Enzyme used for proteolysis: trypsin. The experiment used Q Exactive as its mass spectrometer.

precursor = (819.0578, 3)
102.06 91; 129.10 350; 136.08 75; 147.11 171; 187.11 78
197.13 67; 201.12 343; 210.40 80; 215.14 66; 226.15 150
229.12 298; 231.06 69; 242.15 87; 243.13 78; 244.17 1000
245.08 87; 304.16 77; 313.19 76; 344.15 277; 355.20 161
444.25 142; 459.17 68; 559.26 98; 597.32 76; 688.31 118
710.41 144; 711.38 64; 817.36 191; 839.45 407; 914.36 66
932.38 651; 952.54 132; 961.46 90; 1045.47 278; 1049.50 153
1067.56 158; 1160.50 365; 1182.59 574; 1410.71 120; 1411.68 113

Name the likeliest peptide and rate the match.
KPLEELELDDLDLDEEDAEPK
ID confidence: 99%

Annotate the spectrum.
244.17 y2
932.38 y8
1182.59 b10
839.45 b7
1160.50 y10
129.10 y1-H2O
201.12 internal LD-CO
229.12 internal LD
1045.47 y9
344.15 internal LDD
817.36 y7
147.11 y1
355.20 y3-H2O
1067.56 b9
226.15 b2
710.41 b6
444.25 y4
952.54 b8
1410.71 b12
688.31 y6
102.06 Imm-E
245.08 internal DE
187.11 y3++
243.13 internal LE
597.32 b5
231.06 internal DD
215.14 internal LE-CO
914.36 y8-H2O

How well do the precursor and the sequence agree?
The theoretical value, m/z 819.0585, yields a relative error of -0.9 ppm.

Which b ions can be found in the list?
b2, b5, b6, b7, b8, b9, b10 and b12.

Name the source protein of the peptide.
Electron transfer flavoprotein subunit beta (etfB, P94550), residues 197 to 217.

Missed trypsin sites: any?
Missed cleavages: none.